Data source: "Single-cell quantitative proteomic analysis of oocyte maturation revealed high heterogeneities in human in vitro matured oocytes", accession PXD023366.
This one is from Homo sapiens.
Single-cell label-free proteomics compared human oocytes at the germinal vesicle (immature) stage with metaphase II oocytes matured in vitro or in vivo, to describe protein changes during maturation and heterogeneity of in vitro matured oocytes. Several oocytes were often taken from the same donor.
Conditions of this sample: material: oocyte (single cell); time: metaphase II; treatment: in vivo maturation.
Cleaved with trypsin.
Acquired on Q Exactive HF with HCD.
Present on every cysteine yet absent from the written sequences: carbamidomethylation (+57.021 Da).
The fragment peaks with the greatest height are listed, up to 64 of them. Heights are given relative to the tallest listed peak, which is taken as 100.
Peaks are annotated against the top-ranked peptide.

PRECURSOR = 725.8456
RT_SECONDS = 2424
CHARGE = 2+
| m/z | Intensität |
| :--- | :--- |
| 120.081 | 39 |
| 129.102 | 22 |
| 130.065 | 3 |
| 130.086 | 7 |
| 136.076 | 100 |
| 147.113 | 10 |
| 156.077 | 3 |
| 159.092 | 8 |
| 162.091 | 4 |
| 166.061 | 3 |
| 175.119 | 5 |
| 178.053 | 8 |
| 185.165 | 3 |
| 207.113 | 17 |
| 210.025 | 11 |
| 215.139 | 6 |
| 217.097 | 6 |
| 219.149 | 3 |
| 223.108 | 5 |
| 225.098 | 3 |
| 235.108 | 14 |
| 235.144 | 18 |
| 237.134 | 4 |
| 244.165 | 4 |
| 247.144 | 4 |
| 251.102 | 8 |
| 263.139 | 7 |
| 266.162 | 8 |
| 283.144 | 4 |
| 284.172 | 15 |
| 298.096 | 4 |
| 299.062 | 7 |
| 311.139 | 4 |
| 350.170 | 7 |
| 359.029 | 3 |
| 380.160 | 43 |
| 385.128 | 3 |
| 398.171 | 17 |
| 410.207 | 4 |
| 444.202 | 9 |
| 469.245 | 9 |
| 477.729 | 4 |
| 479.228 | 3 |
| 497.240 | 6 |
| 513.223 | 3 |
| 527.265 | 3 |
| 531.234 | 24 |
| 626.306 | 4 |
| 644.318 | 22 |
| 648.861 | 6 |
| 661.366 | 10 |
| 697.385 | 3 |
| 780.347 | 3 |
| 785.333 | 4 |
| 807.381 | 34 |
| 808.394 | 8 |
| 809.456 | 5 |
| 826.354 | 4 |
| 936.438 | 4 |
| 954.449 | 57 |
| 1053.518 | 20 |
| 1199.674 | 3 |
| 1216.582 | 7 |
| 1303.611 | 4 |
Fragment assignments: 120.081 -> Imm-F, 129.102 -> y1-H2O, 130.086 -> y1-NH3, 136.076 -> Imm-Y, 147.113 -> y1, 207.113 -> a2, 217.097 -> b2-H2O, 219.149 -> int. VF-CO, 223.108 -> int. SY-CO, 235.108 -> b2, 235.144 -> int. YV-CO, 247.144 -> int. VF, 251.102 -> int. SY, 263.139 -> int. YV, 266.162 -> y2-H2O, 283.144 -> int. FY-CO, 284.172 -> y2, 298.096 -> int. CH, 311.139 -> int. FY, 350.170 -> int. SYV, 380.160 -> b3-H2O, 385.128 -> int. SCH, 398.171 -> b3, 410.207 -> int. YVF, 444.202 -> y3, 469.245 -> a4, 477.729 -> y7++, 479.228 -> b4-H2O, 497.240 -> b4, 513.223 -> y4-H2O, 527.265 -> y8++, 531.234 -> y4, 936.438 -> y7-H2O, 954.449 -> y7, 1053.518 -> y8, 1216.582 -> y9, 1303.611 -> y10
Interpretation: FSYVFYLSCHK [99%]
Mods: only the fixed ones
Molecular formula: C70H95N15O17S
Share of listed intensity explained: 74%
Bond coverage: 8 of 10
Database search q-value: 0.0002
Organism: Homo sapiens
Residues whose order the peaks leave open: F5-L7